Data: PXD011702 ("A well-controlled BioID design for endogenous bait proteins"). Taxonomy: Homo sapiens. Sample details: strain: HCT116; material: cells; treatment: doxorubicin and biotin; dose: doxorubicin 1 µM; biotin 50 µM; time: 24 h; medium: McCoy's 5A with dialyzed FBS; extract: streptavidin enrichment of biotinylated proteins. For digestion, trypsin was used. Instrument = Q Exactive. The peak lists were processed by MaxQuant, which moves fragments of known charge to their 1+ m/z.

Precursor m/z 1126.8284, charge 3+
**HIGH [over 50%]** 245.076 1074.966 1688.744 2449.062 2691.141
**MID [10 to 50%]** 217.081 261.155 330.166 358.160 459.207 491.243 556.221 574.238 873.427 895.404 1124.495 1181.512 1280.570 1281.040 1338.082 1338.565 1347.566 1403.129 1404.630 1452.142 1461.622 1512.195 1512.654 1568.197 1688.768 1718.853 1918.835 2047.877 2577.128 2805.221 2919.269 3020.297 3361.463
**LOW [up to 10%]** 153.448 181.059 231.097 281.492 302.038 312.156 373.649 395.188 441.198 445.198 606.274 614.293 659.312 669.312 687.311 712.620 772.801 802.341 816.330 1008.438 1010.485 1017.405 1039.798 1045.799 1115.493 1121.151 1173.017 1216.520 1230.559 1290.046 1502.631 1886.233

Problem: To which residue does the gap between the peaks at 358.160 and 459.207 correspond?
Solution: The gap comes to 101.047. The residue that fits is threonine (T), residue mass 101.048.

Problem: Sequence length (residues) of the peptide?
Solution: Its length is 30 residues.

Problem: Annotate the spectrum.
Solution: 261.155 is y2; 491.243 is y4; 606.274 is y5; 873.427 is y8; 1010.485 is y9; 1688.744 is y15; 895.404 is y16²⁺; 1918.835 is y17; 2047.877 is y18; 1074.966 is y19²⁺; 1124.495 is y20²⁺; 1181.512 is y21²⁺; 2449.062 is y22; 2577.128 is y23; 2805.221 is y25; 1403.129 is y25²⁺; 245.076 is b2; 358.160 is b3; 459.207 is b4; 574.238 is b5; 687.311 is b6; 802.341 is b7; 1230.559 is b11; 1115.493 is y20-H2O²⁺; 1173.017 is y21-NH3²⁺; 1216.520 is y22-NH3²⁺; 1280.570 is y23-NH3²⁺; 1338.082 is y24-NH3²⁺; 1502.631 is y27-NH3²⁺; 441.198 is b4-H2O; 556.221 is b5-H2O; 669.312 is b6-H2O; 217.081 is a2; 330.166 is a3; 1121.151 is precursor-NH3³⁺; 231.097 is internal TE

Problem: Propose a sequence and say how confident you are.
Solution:
  DELTDLDQSNVTEETPEGEEHHPVADTENK (prob. 99%)

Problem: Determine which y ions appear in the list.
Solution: y2, y4, y5, y8, y9, y15, y16, y17, y18, y19, y20, y21, y22, y23 and y25.